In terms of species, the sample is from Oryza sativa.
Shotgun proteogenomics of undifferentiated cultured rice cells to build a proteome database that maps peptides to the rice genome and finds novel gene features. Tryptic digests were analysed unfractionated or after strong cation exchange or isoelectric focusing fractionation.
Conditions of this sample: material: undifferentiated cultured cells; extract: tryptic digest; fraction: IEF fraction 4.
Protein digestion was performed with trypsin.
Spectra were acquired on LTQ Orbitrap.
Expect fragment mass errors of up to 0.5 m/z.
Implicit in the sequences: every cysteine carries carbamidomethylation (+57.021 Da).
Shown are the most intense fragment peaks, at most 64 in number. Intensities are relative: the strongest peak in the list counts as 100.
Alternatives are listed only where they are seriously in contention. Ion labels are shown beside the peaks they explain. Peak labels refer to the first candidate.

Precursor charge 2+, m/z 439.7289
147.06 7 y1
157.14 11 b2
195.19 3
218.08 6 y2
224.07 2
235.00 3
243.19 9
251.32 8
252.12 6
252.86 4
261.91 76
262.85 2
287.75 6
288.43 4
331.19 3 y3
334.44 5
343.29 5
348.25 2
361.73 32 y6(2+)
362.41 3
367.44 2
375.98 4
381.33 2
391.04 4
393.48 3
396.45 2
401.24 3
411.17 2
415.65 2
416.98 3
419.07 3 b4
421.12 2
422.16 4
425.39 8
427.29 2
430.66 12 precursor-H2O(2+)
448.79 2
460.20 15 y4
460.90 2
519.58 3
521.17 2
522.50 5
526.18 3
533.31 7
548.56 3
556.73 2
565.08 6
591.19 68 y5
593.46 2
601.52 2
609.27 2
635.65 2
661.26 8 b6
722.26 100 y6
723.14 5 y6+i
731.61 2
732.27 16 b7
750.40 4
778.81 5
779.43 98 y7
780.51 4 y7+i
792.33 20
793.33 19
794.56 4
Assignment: VGMMEIAK, probability 99%
Mods: none | Elemental formula: C37H67N9O11S2 | Mass error: +3.5 ppm | Matched intensity: 58% | Cleavages seen: 7 of 7 | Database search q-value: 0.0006 | Order not fixed by the main ion series: none